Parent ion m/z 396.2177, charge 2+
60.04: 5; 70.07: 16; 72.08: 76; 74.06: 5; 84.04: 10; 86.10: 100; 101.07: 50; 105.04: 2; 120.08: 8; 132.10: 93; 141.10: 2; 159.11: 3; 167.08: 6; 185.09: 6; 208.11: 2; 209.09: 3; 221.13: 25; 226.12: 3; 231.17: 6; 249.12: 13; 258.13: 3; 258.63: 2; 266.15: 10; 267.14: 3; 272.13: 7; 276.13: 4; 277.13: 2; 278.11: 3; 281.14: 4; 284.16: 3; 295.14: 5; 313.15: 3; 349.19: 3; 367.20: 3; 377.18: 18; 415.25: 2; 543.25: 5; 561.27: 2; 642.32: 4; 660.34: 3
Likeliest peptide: TFQPSVL
Assignment confidence: high
Theoretical neutral mass: 790.4225 Da
Precursor mass error: -2.1 ppm
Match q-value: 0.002
Specificity: one end was not made by the enzyme
Order taken from the database: T1-F2, P4-S5
Ion assignments: 60.04 = Imm-S | 70.07 = Imm-P | 72.08 = Imm-V | 74.06 = a1 | 84.04 = Imm-Q-NH3 | 86.10 = Imm-L/I | 101.07 = Imm-Q | 120.08 = Imm-F | 132.10 = y1 | 167.08 = internal PS-H2O | 185.09 = internal PS | 221.13 = a2 | 226.12 = internal QP | 231.17 = y2 | 249.12 = b2 | 266.15 = internal PSV-H2O | 276.13 = internal FQ | 284.16 = internal PSV | 295.14 = internal QPS-H2O | 313.15 = internal QPS | 349.19 = a3 | 377.18 = b3 | 415.25 = y4 | 543.25 = b5-H2O | 561.27 = b5 | 642.32 = b6-H2O | 660.34 = b6

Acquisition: Sample conditions: method: data-dependent acquisition. Enzymatic digestion was performed using trypsin. Fragmentation was carried out by HCD.